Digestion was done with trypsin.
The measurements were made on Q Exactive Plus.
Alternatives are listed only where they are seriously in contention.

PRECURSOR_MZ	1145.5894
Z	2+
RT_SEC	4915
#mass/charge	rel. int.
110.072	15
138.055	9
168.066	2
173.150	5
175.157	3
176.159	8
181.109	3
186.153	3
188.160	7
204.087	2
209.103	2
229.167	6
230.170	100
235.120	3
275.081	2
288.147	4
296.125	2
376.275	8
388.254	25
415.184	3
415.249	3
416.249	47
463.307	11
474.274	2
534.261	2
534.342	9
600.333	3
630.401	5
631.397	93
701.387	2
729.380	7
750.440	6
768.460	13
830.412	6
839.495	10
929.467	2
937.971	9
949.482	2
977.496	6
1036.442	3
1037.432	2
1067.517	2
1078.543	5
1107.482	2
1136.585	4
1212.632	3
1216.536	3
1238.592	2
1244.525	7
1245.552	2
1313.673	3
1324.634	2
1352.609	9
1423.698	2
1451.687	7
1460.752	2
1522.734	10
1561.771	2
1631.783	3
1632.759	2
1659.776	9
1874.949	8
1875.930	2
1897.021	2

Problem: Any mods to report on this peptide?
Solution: Yes, list a TMT 6/10/11-plex tag on the N-terminus, carbamidomethylation on C8 and a TMT 6/10/11-plex tag on K16.

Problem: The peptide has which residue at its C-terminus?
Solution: Lysine (K).

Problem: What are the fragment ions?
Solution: 230.170 tag ion | 631.397 y4 | 416.249 b1 | 388.254 a1 | 110.072 immonium H | 768.460 y5 | 463.307 y2 | 839.495 y6 | 1522.734 b11 | 534.342 y3 | 1659.776 b12 | 937.971 y15²⁺ | 1352.609 b9 | 376.275 y1 | 1874.949 y15 | 1451.687 b10 | 729.380 b4 | 830.412 b5 | 977.496 b6 | 750.440 y5-H2O | 1078.543 b7 | 1136.585 prec-H2O²⁺ | 1631.783 a12 | 600.333 b3 | 415.184 int PSET | 1313.673 y10 | 235.120 int HP | 1212.632 y9 | 181.109 int AH-CO | 1561.771 y12 | 209.103 int AH | 275.081 int C(+57.02)N | 1460.752 y11 | 1238.592 b8 | 929.467 y15-NH3²⁺

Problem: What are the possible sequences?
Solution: (+229.16)-WPSETFTC(+57.02)NVAHPASK(+229.16)
How sure: 99%

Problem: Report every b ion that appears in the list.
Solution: b1, b3, b4, b5, b6, b7, b8, b9, b10, b11 and b12.

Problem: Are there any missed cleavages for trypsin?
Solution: There are none.

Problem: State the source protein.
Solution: Ig-like domain-containing protein (A0A8C0M9A5), residues 273 to 288 (not unique: other genes encoding it, 19).

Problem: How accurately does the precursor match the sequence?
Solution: We calculate m/z 1145.5882, so the error is +1.1 ppm.